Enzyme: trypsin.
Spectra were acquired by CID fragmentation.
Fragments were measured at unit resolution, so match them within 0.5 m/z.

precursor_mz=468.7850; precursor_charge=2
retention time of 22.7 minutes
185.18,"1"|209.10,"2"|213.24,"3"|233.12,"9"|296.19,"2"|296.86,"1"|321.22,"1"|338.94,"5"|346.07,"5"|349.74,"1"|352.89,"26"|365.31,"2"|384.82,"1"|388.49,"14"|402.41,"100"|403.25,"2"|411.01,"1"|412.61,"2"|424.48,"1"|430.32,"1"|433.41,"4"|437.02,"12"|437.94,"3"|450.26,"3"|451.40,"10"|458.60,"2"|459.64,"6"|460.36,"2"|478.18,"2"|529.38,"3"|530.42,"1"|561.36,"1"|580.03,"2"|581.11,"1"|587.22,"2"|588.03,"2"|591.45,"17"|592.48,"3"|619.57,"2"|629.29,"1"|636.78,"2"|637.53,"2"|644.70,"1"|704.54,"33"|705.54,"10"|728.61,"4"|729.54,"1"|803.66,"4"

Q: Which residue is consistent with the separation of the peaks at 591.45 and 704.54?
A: The step is 113.09; leucine or isoleucine (L/I) has residue mass 113.08 and matches it.

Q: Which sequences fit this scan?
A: AHRILIVD, probability 0.99

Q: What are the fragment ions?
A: y2 (233.12); y3 (346.07); y6 (728.61); y7++ (433.41); b3 (365.31); b5 (591.45); b6 (704.54); b6++ (352.89); b7 (803.66); b7++ (402.41); b5 M+1 (592.48); b6 M+1 (705.54); y6 M+1 (729.54)

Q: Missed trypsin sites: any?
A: The number of missed sites is 1: after R3.

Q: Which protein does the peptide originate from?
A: Chemotaxis protein CheY (cheY, P24072), residues 2 to 9.

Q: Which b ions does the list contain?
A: b3, b5, b6 and b7.

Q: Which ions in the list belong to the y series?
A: y2, y3, y6 and y7.